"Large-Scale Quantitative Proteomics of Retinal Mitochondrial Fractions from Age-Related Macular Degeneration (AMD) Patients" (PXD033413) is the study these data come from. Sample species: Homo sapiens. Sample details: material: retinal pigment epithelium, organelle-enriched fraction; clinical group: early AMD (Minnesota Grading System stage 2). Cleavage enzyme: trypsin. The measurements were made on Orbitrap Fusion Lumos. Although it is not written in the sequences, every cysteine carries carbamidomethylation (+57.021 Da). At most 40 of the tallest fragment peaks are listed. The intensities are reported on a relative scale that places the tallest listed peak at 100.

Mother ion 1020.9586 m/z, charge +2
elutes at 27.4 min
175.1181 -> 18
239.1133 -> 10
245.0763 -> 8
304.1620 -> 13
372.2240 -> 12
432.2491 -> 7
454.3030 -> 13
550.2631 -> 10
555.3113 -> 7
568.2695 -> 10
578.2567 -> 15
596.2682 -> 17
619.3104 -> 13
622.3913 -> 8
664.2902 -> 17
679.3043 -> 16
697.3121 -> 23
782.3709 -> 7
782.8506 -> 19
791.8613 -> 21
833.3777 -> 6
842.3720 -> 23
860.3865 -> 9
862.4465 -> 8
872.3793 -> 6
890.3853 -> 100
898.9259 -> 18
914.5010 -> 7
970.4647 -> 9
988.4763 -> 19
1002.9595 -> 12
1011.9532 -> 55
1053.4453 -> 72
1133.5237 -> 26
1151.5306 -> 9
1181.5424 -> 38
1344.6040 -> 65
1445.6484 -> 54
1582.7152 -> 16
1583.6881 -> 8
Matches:
1. EDITHTYKYPEGSSEER (0.99)
Precursor mass error: -2.2 ppm; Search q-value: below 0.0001; Protein: Protein-glutamine gamma-glutamyltransferase 2 (TGM2, P21980); Precursor neutral mass: 2039.903 Da; Stretches of unproven order: E1-D2, I3-T4, P10-E11, G12-E15
Annotated peaks:
175.12 y1+
239.11 TH internal
245.08 b2+
304.16 y2+
568.27 a5+
578.26 b5-H2O+
596.27 b5+
664.29 y6+
679.30 b6-H2O+
697.31 b6+
782.85 y13-H2O++
791.86 y13++
833.38 y14-H2O++
860.39 b7+
872.38 y8-H2O+
890.39 y8+
898.93 y15++
970.46 b8-H2O+
988.48 b8+
1011.95 precursor-H2O++
1053.45 y9+
1133.52 b9-H2O+
1151.53 b9+
1181.54 y10+
1344.60 y11+
1445.65 y12+
1582.72 y13+